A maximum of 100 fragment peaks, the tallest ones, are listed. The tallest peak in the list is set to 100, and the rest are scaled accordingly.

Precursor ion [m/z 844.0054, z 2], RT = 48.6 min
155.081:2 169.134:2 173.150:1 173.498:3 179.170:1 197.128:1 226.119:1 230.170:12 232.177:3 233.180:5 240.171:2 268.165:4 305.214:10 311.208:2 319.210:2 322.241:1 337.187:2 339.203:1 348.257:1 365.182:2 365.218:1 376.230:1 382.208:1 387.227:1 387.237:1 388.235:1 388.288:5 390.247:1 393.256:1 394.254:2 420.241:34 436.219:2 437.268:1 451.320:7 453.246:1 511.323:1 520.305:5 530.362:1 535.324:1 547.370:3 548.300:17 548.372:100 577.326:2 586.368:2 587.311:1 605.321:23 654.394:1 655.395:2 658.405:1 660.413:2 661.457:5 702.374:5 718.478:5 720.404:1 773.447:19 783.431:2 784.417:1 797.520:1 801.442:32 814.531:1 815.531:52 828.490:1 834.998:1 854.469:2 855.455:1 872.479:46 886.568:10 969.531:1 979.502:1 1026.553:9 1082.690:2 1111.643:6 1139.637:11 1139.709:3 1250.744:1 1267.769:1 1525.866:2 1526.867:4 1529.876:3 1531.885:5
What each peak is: 451.320: y1, 548.372: y2, 661.457: y3, 718.478: y4, 815.531: y5, 886.568: y6, 1082.690: y8, 1139.709: y9, 1267.769: y10, 420.241: b1, 548.300: b2, 605.321: b3, 702.374: b4, 801.442: b5, 872.479: b6, 969.531: b7, 1026.553: b8, 1139.637: b9, 530.362: y2-H2O, 1250.744: y10-NH3, 587.311: b3-H2O, 783.431: b5-H2O, 784.417: b5-NH3, 854.469: b6-H2O, 855.455: b6-NH3, 520.305: a2, 577.326: a3, 773.447: a5, 1111.643: a9, 834.998: prec-H2O++, 155.081: int(GP), 169.134: int(PV-CO), 197.128: int(PV), 226.119: int(APG), 268.165: int(PVA), 339.203: int(APGL), 365.218: int(PVAP), 382.208: int(QGPV), 535.324: int(PVAPGL), 305.214: whole tag
Top candidate: (+304.21)-DQGPVAPGLPK(+304.21)
Posterior probability: 99%
Modifications: a TMTpro tag on the N-terminus and a TMTpro tag on K11
Molecular formula: C64[13C]14H129N15[15N]4O21
Monoisotopic mass: 1685.9962 Da
Explained intensity: 83%
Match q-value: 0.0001
Order taken from the database: none

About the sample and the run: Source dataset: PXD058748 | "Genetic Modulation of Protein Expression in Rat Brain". The analysed material came from Rattus norvegicus. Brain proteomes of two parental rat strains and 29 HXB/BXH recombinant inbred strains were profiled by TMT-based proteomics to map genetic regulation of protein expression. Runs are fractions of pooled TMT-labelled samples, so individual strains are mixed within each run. Enzymatic digestion was performed using trypsin. The peptide ions were fragmented by HCD; the mass spectrometer was Orbitrap Fusion.